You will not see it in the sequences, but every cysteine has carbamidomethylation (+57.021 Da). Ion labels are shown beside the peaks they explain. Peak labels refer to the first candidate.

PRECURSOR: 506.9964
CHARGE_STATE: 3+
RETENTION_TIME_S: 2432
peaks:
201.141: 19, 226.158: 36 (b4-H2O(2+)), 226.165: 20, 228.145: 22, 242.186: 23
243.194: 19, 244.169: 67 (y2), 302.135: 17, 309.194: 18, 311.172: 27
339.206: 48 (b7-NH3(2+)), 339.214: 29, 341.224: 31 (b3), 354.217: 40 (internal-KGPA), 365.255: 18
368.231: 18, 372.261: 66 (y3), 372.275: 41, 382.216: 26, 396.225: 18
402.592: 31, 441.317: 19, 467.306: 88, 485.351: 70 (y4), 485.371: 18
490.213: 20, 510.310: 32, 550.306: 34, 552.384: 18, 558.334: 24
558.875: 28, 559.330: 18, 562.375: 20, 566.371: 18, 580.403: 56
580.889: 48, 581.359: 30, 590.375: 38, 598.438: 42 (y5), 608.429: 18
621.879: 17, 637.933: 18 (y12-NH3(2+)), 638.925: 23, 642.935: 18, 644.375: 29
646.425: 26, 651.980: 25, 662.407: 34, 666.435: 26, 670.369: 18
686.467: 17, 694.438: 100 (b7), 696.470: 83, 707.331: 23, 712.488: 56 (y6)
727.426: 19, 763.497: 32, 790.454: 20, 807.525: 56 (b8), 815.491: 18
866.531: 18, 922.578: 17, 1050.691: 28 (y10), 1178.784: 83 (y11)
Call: NIIKGPALNLLKPK, 99%
Formula: C71H127N19O17
Theoretical neutral mass: 1517.9657 Da
Mass error: +1.1 ppm
Precursor neutral mass: 1517.967 Da
Order not fixed by the main ion series: N1-I3, G5-A7, P13-K14

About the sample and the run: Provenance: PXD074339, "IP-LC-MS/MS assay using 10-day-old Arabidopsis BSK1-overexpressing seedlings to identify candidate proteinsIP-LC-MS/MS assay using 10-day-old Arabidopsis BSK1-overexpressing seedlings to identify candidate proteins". Source species: Arabidopsis thaliana. Sample details: material: seedlings; time: 10 days; extract: anti-GFP immunoprecipitation. Enzyme used for proteolysis: trypsin. Setup: timsTOF Pro, CID.